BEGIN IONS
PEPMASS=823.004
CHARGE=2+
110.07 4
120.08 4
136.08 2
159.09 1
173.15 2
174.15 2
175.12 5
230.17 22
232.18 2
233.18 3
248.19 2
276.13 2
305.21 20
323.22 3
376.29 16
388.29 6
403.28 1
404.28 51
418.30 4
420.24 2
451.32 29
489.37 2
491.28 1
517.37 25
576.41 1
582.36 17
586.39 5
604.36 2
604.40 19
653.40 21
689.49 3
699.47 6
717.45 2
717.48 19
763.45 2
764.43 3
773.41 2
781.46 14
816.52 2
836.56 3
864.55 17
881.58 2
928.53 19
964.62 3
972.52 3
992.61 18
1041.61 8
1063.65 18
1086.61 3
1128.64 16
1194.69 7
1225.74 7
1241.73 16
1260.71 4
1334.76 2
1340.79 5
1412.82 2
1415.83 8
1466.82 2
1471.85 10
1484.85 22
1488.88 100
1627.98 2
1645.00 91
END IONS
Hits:
  [TMTpro]-VISLFQAMK[TMTpro] 0.99
Elemental formula: C64[13C]14H131N13[15N]4O18S
Explained intensity: 66%
Cleavages seen: 8 of 8
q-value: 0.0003
Residues whose order the peaks leave open: none
Interpreted peaks: y1+ (451.32); y2+ (582.36); y3+ (653.40); y4+ (781.46); y5+ (928.53); y6+ (1041.61); y7+ (1128.64); y8+ (1241.73); b1+ (404.28); b2+ (517.37); b3+ (604.40); b4+ (717.48); b5+ (864.55); b6+ (992.61); b7+ (1063.65); b8+ (1194.69); y4-H2O+ (763.45); y4-NH3+ (764.43); b3-H2O+ (586.39); b4-H2O+ (699.47); a1+ (376.29); a2+ (489.37); a3+ (576.41); a4+ (689.49); a5+ (836.56); a6+ (964.62); parent+ (1645.00); internal FQ (276.13); immonium F (120.08); whole tag (305.21)

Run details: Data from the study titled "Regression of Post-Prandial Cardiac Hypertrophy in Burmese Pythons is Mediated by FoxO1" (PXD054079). The origin of the sample is Python bivittatus. Digestion enzyme: trypsin. Data were collected on Q Exactive HF-X. The software merged each recognised isotope cluster into one peak at charge 1.